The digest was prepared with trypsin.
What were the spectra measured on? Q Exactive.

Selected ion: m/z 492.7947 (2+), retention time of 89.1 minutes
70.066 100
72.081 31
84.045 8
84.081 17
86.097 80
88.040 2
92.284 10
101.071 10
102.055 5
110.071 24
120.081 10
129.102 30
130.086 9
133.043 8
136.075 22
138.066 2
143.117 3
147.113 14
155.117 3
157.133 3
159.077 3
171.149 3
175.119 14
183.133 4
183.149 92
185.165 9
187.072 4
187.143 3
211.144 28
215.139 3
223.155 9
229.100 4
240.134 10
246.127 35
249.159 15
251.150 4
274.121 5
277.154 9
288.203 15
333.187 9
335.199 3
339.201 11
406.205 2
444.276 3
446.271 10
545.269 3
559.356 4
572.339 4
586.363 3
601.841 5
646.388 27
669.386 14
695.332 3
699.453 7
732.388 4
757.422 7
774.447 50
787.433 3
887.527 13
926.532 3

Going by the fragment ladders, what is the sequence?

The 2+ precursor ion, m/z 492.7947, has neutral mass 983.575 Da.

Take water plus a proton (19.018) as the start and read the y series from the C-terminus:
y1 175.119: +156.101 = R
y3 333.187: +158.068 = a gap that could be A + S, or G + T
y4 446.271: +113.084 = L/I
y5 559.356: +113.085 = L/I
y6 646.388: +87.032 = S
y7 774.447: +128.059 = Q
y8 887.527: +113.080 = L/I
Last y ion to MH+: 97.06 = P

b series, reading in from the N-terminus, initial value a proton (1.007):
b2 211.144: +210.137 = a gap that could be L/I + P
b3 339.201: +128.057 = Q

Sequence with mass gaps: PLQSLL<gap 158.068>R. L stands for leucine or isoleucine, which have the same mass.

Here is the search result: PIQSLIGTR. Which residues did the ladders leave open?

GT accounts for the 158.068 gap (calc. 158.069).
Total: 983.576 Da calculated, 983.575 Da from the precursor.

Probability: 0.99
Annotated peaks: immonium P (70.066), immonium Q-NH3 (84.045), immonium L/I (86.097), immonium Q (101.071), int. GT (159.077), y1 (175.119), a2 (183.149), b2 (211.144), y3 (333.187), b3 (339.201), y4 (446.271), y5 (559.356), y6 (646.388), y7-NH3 (757.422), y7 (774.447), y8 (887.527)